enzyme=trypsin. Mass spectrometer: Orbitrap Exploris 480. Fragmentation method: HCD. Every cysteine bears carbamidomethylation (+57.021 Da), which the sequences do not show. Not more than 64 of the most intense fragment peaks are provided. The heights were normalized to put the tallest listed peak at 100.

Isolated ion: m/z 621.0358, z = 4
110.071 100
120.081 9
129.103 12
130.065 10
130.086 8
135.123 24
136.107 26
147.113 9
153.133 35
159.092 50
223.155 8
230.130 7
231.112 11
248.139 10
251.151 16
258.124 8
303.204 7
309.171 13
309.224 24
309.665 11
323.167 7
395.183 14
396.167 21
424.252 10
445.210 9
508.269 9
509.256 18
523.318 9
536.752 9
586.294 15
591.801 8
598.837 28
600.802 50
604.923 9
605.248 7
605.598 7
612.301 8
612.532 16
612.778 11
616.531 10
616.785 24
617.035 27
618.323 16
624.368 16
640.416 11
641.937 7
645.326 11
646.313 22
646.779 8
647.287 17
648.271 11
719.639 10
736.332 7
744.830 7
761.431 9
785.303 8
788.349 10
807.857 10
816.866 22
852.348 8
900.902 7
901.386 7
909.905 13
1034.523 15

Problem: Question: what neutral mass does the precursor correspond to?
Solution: Subtract 1.00728 from the m/z and multiply the result by 4: 2480.114 Da.

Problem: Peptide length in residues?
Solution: Residues: 22.

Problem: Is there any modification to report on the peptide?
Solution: Yes, it carries a heavy SILAC label on K22.

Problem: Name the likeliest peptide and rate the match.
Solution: QFHLHWGSSDDHGSEHTVDGVK(+6)
Confidence: very high, 99%

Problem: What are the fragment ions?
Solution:
110.071: imm H
120.081: imm F
135.123: y1-H2O
136.107: y1-NH3
153.133: y1
159.092: imm W
223.155: HL-CO internal
248.139: a2
251.151: HL internal
258.124: b2-H2O
309.224: y3
323.167: b5-H2O++
395.183: b3-H2O
396.167: b3-NH3
424.252: y4
445.210: b7-NH3++
508.269: b4-H2O
509.256: b4-NH3
523.318: y5
586.294: y11++
616.531: precursor-H2O++++
616.785: precursor-NH3++++
617.035: precursor-NH3++++ 13C
624.368: y6
645.326: b5-H2O
646.313: b5-NH3
646.779: b11-H2O++
736.332: y14-NH3++
744.830: y14++
761.431: y7
788.349: y15++
807.857: y16-H2O++
816.866: y16++
852.348: b15-NH3++
900.902: y17-H2O++
901.386: y17-NH3++
909.905: y17++
1034.523: y10

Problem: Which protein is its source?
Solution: Carbonic anhydrase 3 (Ca3, P16015), residues 92 to 113.

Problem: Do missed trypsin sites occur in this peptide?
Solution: Missed cleavages: none.

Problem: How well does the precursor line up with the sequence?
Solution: m/z calculated: 621.0373. Resulting error: -2.4 ppm.

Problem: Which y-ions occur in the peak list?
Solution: y1, y3, y4, y5, y6, y7, y10, y11, y14, y15, y16 and y17.